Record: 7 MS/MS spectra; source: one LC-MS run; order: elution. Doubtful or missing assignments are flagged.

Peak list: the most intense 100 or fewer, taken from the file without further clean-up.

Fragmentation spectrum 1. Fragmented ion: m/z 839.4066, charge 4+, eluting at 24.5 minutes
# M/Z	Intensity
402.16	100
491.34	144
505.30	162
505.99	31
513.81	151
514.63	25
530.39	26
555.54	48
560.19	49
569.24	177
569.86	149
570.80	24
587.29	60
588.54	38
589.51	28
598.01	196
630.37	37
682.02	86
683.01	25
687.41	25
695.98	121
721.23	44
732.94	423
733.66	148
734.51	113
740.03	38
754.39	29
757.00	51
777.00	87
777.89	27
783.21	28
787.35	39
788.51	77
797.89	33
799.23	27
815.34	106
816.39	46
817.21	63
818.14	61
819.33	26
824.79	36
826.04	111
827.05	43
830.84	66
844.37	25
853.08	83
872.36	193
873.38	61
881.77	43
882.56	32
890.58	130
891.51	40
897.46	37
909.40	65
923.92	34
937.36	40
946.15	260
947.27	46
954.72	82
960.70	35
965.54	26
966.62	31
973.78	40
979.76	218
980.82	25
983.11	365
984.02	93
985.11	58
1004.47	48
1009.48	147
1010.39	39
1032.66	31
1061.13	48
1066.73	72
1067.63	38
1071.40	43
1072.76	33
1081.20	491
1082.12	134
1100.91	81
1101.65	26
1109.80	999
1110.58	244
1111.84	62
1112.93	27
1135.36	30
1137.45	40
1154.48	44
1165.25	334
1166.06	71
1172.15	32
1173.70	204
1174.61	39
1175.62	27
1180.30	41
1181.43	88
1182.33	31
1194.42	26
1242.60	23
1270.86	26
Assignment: (+229.16)-GDQGPMGHQGPVGQEGEPGRP(+15.99)GSPGLP(+15.99)GMPGR
Chance of being right: 20%
Other candidates: (+229.16)-GDQGPMGHQGPVGQEGEPGRP(+15.99)GSPGLPGMP(+15.99)GR, probability 20%; (+229.16)-GDQGPMGHQGPVGQEGEPGRP(+15.99)GSPGLPGM(+15.99)PGR, probability 15%
These differ only in where the modification sits.
Precursor neutral mass: 3353.597 Da
Peak assignments for the leading candidate: y23^2+ (1109.80), y22^2+ (1081.20), y15^2+ (732.94), y20^2+ (983.11), y24^2+ (1173.70), b10^2+ (598.01), b7 (872.36), b4-18 or b9^2+ (569.24), b8^2+ (505.30), b8 (1009.48), y18^2+ (890.58), b12^2+ (695.98), y17^2+ (826.04), b6 (815.34), b2 (402.16), b15^2+ (853.08), y19^2+ (954.72), b7 isotope (873.38), b4 (587.29), b6 isotope (816.39), y12 (1154.48), b8 isotope (1010.39), y9 (897.46), y6 (630.37), b10 (1194.42)

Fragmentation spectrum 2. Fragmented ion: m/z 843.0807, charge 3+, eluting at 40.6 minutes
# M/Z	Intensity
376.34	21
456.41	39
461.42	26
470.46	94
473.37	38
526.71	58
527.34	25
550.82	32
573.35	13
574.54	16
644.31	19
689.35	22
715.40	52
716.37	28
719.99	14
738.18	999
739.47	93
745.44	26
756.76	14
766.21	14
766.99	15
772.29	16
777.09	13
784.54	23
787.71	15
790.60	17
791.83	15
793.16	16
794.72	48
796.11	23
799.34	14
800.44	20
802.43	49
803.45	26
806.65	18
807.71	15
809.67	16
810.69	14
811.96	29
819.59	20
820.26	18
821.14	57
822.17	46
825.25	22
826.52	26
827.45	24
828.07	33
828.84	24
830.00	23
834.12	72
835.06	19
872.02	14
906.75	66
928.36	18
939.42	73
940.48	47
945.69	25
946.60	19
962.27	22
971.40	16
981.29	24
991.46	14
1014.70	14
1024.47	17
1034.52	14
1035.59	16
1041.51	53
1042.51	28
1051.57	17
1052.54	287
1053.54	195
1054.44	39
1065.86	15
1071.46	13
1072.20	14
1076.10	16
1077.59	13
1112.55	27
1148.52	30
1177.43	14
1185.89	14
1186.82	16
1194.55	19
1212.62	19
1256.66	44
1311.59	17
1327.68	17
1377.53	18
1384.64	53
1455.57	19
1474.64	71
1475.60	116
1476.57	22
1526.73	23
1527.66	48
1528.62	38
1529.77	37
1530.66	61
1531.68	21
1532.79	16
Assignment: (+229.16)-LQEDSHIPPGYISQEAC(+125.05)ER as its M+1 isotope
Chance of being right: 90%
Other candidates: none
PTMs: a TMT 6/10/11-plex tag on the N-terminus and N-ethylmaleimide on C17; Formula: C106[13C]4H169N28[15N]O37S; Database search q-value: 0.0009; Precursor neutral mass: 2526.220 Da (M+1 peak)
Peak assignments: y12^2+ (738.18), b7 (1052.54), b7 isotope (1053.54), b6^2+ (470.46), b6 (939.42), b13^2+ (834.12), y12 (1474.64), b4 (715.40), b5 (802.43), b6 isotope (940.48), b4 isotope (716.37), b5 isotope (803.45), y11^2+ (689.35)

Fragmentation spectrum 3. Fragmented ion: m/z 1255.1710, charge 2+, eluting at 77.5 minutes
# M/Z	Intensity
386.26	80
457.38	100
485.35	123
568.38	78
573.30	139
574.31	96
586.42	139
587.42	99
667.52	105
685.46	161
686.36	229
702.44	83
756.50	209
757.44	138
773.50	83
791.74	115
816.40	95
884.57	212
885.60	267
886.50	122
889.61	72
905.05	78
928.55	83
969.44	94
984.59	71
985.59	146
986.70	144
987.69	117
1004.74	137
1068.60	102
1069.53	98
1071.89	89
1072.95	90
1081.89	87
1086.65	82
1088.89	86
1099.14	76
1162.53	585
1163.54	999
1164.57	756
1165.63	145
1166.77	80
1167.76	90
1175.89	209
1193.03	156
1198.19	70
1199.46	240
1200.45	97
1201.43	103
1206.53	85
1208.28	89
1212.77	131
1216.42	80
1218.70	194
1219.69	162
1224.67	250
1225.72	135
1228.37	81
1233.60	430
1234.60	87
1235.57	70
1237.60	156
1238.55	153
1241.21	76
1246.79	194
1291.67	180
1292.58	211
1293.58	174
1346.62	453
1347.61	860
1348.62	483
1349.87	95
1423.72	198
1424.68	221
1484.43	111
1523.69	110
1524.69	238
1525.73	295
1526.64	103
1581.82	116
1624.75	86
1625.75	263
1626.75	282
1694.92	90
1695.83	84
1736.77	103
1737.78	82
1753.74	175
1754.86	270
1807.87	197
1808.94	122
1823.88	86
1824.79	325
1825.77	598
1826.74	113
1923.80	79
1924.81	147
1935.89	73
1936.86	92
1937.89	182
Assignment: (+229.16)-VGVTVAQ(+0.98)TTMEPHLLEAC(+125.05)VR
Chance of being right: 55%
Other candidates: (+229.16)-VGVTVAQTTMEPHLLEAC(+125.05)VR as its M+1 isotope, probability 35%
The 1 Da shift has two readings: isotope or deamidation.
Precursor neutral mass: 2508.327 Da
Peak assignments for the leading candidate: b11 (1347.61), y9 (1162.53), b11 isotope (1348.62), y15 (1824.79), b7 (885.60), b6 (756.50), b15 (1807.87), b10 (1218.70), y10 (1291.67), y14 (1753.74), b10 isotope (1219.69), b5 (685.46), y4 (573.30), b4 (586.42), b3 (485.35), b15 isotope (1808.94), b7 isotope (886.50), b13 (1581.82), y12 (1523.69), y14-17 (1736.77), b8-17 (969.44), b14 (1694.92), y13 (1624.75), b14 isotope (1695.83), y7 (928.55), y14-17 isotope (1737.78), b2 (386.26), y16 (1923.80), b4-18 (568.38)

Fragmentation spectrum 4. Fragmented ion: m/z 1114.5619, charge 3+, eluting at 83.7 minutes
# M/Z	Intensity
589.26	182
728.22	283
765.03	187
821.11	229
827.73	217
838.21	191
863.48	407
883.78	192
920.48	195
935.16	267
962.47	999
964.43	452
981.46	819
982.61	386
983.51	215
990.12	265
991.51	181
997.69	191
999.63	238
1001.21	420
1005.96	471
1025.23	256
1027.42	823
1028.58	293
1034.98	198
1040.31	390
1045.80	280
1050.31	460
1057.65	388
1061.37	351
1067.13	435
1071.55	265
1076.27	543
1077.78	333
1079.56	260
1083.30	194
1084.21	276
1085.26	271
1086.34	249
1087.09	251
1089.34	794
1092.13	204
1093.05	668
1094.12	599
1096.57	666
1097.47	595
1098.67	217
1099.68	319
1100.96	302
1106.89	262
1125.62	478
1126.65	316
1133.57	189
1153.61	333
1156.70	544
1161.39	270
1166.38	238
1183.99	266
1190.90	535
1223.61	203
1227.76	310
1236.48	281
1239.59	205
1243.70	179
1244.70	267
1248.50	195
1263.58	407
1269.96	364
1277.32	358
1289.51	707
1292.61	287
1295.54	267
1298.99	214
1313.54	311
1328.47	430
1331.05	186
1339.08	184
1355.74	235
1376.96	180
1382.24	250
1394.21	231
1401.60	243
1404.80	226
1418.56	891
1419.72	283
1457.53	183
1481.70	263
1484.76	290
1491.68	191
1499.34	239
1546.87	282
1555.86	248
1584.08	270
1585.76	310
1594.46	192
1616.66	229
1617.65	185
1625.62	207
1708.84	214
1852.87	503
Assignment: (+229.16)-DTSSNDINGGVEPTPS(+27.99)TVSTPSPSADLLGLR
Chance of being right: 15%
Other candidates: (+229.16)-DTSSNDINGGVEPTPST(+27.99)VSTPSPSADLLGLR, probability 10%; (+229.16)-DTSSNDINGGVEPTPSTVS(+27.99)TPSPSADLLGLR, probability 5%; (+229.16)-DTSSNDINGGVEPTPSTVST(+27.99)PSPSADLLGLR, probability 5%
These differ only in where the modification sits.
Precursor neutral mass: 3340.664 Da
Peak assignments for the leading candidate: b7 or y19^2+ (962.47), b12 (1418.56), y20^2+ (1027.42), b11 (1289.51), b8 or y21^2+ (1076.27), y24^2+ (1190.90), y11 (1125.62), b18-18^2+ (1005.96), b25^2+ (1328.47), y17^2+ (863.48), y11 isotope (1126.65), y13 (1313.54), b12 isotope (1419.72), b12-17 (1401.60), y30^2+ or b28^2+ (1499.34), b14 (1616.66), b9 or y23^2+ (1133.57), b14 isotope (1617.65)

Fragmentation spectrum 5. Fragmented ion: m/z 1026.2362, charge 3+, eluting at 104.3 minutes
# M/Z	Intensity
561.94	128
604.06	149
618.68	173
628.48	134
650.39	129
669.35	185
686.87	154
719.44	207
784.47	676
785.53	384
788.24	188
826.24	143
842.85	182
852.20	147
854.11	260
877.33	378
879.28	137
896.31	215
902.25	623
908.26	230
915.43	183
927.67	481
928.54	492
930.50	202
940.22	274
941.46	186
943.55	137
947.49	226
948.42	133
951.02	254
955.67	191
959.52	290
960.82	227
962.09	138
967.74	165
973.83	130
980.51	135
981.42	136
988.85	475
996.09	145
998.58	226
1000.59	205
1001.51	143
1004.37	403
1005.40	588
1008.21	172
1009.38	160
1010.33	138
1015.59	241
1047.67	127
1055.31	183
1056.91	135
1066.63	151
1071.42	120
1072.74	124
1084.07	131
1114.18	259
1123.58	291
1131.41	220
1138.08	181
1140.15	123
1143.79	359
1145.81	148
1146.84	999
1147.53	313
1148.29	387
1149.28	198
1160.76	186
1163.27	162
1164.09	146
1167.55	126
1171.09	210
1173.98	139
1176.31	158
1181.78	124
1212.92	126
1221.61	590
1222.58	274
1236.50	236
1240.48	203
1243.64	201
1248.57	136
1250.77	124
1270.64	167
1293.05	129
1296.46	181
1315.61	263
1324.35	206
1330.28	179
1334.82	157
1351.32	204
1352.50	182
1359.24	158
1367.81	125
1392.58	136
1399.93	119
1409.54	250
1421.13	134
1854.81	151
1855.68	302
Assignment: (+229.16)-NVLLDPQ(+0.98)LVPGGGASEMAVAHALTEK(+229.16)
Chance of being right: 30%
Other candidates: (+229.16)-N(+0.98)VLLDPQLVPGGGASEMAVAHALTEK(+229.16), probability 10%; (+229.16)-NVLLDPQLVPGGGASEMAVAHALTEK(+229.16) as its M+1 isotope, probability 5%
Precursor neutral mass: 3075.687 Da
Peak assignments for the leading candidate: y21^2+ (1146.84), b5 (784.47), y6 (927.67), b5 isotope (785.53), b21^2+ (1143.79), b8 (1123.58), b23^2+ (1236.50), y7 (998.58), y4 (719.44), b25^2+ (1351.32), b4 (669.35), y17 (1854.81), y7-18 (980.51)

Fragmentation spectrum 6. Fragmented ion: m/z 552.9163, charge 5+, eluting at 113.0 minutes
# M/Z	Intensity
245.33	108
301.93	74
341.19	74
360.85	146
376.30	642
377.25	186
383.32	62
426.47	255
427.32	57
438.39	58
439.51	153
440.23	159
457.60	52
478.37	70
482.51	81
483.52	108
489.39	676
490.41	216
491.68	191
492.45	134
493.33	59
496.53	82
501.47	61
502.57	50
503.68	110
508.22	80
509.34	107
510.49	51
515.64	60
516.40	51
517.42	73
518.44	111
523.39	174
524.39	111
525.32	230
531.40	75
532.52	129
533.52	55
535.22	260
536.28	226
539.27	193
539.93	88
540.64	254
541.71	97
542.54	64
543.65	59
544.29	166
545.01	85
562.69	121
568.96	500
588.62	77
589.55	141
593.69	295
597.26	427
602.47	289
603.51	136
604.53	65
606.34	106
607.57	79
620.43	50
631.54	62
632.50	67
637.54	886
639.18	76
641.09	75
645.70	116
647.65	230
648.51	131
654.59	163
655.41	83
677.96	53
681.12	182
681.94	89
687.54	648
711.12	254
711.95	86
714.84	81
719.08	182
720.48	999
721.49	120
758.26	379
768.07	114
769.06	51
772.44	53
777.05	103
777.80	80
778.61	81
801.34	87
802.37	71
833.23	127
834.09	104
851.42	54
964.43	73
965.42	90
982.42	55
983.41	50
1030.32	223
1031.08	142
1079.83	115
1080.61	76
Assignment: (+229.16)-FTQNMMLPIIHYPNEVIIK(+229.16) as its M+1 isotope
Chance of being right: 98%
Other candidates: none
PTMs: a TMT 6/10/11-plex tag on the N-terminus and a TMT 6/10/11-plex tag on K19; Formula: C123[13C]8H209N27[15N]2O31S2; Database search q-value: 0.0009; Precursor neutral mass: 2759.545 Da (M+1 peak)
Peak assignments: b4 (720.48), y14^3+ (637.54), y2 (489.39), y1 (376.30), y3 (602.47), b15^2+ (1030.32), y2 isotope (490.41), y16^3+ or y10-18^2+ (719.08), y3 isotope (603.51), y12^2+ (833.23), b4 isotope (721.49), b16^2+ (1079.83), y2^2+ (245.33), b3 (606.34), b6-17 or b14^2+ (965.42), b11^2+ (778.61), b6-18 (964.43), b2 (478.37), b6 (982.42), b5 (851.42)

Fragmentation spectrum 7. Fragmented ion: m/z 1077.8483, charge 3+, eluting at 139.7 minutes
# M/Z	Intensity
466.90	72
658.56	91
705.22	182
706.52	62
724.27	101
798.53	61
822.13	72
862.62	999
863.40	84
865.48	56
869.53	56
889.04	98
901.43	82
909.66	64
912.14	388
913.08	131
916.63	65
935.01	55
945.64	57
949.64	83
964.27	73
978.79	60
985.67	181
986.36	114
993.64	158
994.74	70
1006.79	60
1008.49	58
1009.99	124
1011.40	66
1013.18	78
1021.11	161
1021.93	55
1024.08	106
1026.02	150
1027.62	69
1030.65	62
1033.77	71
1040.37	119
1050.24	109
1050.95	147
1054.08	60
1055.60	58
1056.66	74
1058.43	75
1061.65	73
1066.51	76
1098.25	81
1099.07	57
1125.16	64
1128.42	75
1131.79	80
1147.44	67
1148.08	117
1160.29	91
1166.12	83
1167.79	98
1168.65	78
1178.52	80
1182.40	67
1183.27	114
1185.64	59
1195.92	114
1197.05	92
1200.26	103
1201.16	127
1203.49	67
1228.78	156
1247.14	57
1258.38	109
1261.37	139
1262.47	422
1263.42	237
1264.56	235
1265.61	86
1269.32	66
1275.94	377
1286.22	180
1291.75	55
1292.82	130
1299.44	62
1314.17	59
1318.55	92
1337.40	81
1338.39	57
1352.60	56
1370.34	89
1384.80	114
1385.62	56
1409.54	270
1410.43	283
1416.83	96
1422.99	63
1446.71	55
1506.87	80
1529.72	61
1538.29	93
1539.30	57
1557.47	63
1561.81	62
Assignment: (+229.16)-VGVDPDQETYINYVFPC(+125.05)FDSAQS(+27.99)VR
Chance of being right: 20%
Other candidates: (+229.16)-VGVDPDQETYINYVFPC(+125.05)FDS(+27.99)AQSVR, probability 20%
These differ only in where the modification sits.
Precursor neutral mass: 3230.523 Da
Peak assignments for the leading candidate: b13^2+ (862.62), y10 (1262.47), b14^2+ (912.14), y11 isotope (1410.43), y11 (1409.54), y10 isotope (1263.42), b15^2+ (985.67), b17^2+ (1148.08), y9-18 (1147.44), b11 (1446.71)

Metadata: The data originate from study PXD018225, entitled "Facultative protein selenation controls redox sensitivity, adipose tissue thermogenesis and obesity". Species: Mus musculus. Peptides were produced with trypsin as the protease. Peptides were fragmented with CID and the spectra were recorded on LTQ Orbitrap Velos. MS2 resolution: low (0.5 m/z tolerance).